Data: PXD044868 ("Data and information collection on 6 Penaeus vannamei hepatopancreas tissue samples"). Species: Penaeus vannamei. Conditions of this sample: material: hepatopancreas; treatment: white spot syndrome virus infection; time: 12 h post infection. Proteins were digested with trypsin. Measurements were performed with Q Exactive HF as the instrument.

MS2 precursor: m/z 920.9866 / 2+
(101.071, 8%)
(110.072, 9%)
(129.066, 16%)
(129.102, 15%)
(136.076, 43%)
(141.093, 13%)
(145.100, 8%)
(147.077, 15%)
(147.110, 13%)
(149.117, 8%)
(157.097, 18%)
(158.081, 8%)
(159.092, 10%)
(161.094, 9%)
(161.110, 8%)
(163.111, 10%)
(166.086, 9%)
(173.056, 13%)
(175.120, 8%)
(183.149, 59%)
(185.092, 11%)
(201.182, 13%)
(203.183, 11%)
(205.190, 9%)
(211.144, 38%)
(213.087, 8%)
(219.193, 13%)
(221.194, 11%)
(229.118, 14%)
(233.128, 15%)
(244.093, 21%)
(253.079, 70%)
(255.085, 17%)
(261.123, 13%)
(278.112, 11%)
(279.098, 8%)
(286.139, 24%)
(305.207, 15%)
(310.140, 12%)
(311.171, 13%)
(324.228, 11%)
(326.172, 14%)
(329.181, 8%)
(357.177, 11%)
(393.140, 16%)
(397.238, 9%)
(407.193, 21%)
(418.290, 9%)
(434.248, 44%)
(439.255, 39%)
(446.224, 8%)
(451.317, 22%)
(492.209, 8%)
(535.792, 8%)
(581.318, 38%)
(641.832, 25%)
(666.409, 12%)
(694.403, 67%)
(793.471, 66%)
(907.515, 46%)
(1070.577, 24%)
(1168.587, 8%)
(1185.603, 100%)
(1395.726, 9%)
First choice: [iTRAQ8plex]-EFLVNYDPILDGAA
Confidence in the match: 0.99
Mods: an iTRAQ 8-plex tag on the N-terminus | Elemental formula: C78[13C]7H129N18[15N]O26 | Calculated monoisotopic mass: 1839.9561 Da | Mass error: +1.4 ppm | Matched intensity: 48% | Bond coverage: 9 of 13 | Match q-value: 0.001 | Measured neutral mass: 1839.959 Da | Termini: one end was not made by the enzyme | Order not shown by the fragments: P8-I9, L10-G12
Matched peaks: 136.076: imm(Y), 161.094: y2, 244.093: int(DGA), 286.139: int(LDG), 324.228: int(PIL), 357.177: int(LDGA), 393.140: int(NYD), 434.248: b1, 439.255: int(DPIL), 446.224: y5, 492.209: int(VNYD), 581.318: b2, 666.409: a3, 694.403: b3, 793.471: b4, 907.515: b5, 1070.577: b6, 1168.587: b7-17, 1185.603: b7, 1395.726: b9